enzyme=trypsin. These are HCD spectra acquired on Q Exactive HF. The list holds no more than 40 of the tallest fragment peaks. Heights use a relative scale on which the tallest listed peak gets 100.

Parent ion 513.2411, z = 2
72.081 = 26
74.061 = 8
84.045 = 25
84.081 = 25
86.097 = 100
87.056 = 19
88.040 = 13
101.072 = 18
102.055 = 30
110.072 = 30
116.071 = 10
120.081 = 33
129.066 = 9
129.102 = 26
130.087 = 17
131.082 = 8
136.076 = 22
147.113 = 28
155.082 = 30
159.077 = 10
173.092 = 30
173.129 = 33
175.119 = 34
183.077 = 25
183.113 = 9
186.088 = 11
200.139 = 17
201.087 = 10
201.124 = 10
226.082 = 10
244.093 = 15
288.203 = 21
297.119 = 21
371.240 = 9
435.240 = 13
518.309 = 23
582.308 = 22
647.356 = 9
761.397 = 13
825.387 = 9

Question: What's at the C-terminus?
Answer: Arginine (R)

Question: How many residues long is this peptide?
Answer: Peptide length = 8 residues.

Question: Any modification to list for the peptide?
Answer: Yes, the following: oxidation on M6.

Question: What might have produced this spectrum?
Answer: EANEFM[Oxidation]LR [high]

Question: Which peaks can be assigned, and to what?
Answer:
* 84.045 = immonium E-H2O
* 86.097 = immonium L/I
* 87.056 = immonium N
* 102.055 = a1
* 120.081 = immonium F
* 173.092 = a2
* 175.119 = y1
* 183.077 = b2-H2O
* 186.088 = internal-AN
* 201.087 = b2
* 226.082 = internal-NE-H2O
* 244.093 = internal-NE
* 288.203 = y2
* 297.119 = b3-H2O
* 371.240 = y3-CH4SO
* 435.240 = y3
* 518.309 = y4-CH4SO
* 582.308 = y4
* 647.356 = y5-CH4SO
* 761.397 = y6-CH4SO
* 825.387 = y6